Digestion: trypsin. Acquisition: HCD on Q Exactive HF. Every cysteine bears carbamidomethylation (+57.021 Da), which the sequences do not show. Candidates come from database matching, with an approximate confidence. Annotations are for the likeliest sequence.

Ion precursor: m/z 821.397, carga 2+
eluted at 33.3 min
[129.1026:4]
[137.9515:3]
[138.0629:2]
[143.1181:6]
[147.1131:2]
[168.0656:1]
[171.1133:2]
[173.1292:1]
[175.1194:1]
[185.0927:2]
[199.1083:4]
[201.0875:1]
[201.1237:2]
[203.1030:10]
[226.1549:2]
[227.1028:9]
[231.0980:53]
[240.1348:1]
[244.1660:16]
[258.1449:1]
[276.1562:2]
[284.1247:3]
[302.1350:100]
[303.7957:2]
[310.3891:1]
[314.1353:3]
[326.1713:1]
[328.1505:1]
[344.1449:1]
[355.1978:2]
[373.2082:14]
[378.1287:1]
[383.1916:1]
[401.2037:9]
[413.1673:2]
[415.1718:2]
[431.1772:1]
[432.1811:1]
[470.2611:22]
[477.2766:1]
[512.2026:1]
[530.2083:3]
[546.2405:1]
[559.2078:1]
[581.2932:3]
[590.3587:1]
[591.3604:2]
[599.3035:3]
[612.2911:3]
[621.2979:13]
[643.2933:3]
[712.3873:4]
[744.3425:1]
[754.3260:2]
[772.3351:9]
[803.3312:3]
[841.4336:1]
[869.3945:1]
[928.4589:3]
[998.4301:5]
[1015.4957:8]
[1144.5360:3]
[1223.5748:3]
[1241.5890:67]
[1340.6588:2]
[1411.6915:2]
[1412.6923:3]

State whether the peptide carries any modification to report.
No, none to report.

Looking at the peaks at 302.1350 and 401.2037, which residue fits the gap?
Peak-to-peak difference 99.0687; matches valine (V), residue mass 99.0684.

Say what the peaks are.
* 129.1026 = y1-H2O
* 143.1181 = internal AV-CO
* 147.1131 = y1
* 171.1133 = internal AV
* 199.1083 = internal PE-CO
* 201.0875 = internal EA
* 203.1030 = a2
* 226.1549 = y2-H2O
* 227.1028 = internal PE
* 231.0980 = b2
* 244.1660 = y2
* 284.1247 = b3-H2O
* 302.1350 = b3
* 314.1353 = internal PES
* 326.1713 = internal VPE
* 355.1978 = y3-H2O
* 373.2082 = y3
* 383.1916 = b4-H2O
* 401.2037 = b4
* 470.2611 = y4
* 530.2083 = internal PESSE
* 581.2932 = y5-H2O
* 599.3035 = y5
* 612.2911 = y11-H2O(2+)
* 621.2979 = y11(2+)
* 643.2933 = internal PESSEL
* 712.3873 = y6
* 841.4336 = y7
* 928.4589 = y8
* 1015.4957 = y9
* 1144.5360 = y10
* 1223.5748 = y11-H2O
* 1241.5890 = y11
* 1340.6588 = y12
* 1411.6915 = y13

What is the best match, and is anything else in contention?
TEAVPESSELEPEPK, probability 99%

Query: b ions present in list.
b2, b3 and b4.

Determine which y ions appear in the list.
y1, y2, y3, y4, y5, y6, y7, y8, y9, y10, y11, y12 and y13.

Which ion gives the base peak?
The ion b3 gives the peak at m/z 302.1350; it corresponds to the first 3 residues (TEA), charge 1+.

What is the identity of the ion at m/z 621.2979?
The annotation at m/z 621.2979 is y11(2+), which stands for the last 11 residues (PESSELEPEPK), charge 2+.